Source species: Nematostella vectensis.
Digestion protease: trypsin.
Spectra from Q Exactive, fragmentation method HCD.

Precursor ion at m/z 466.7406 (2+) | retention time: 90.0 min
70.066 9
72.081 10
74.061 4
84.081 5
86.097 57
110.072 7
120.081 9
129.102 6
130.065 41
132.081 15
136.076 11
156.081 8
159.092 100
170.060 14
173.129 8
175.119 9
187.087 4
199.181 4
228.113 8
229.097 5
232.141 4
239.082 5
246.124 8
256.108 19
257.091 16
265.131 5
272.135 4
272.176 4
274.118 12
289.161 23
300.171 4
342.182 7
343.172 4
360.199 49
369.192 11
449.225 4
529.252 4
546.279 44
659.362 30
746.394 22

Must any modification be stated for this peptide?
No.

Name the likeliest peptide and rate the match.
WSLWAGGR (near certain)

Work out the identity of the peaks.
159.092 imm(W), 86.097 imm(L/I), 360.199 y4, 546.279 y5, 659.362 y6, 289.161 y3, 746.394 y7, 256.108 b2-H2O, 274.118 b2, 369.192 b3-H2O, 175.119 y1, 246.124 a2, 265.131 y5-NH3++, 529.252 y5-NH3, 343.172 y4-NH3, 272.176 internal-LW-CO, 300.171 internal-LW, 232.141 y2, 272.135 y3-NH3

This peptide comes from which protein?
GOLD domain-containing protein (NEMVEDRAFT_v1g171497, A7SK51), residues 111 to 118.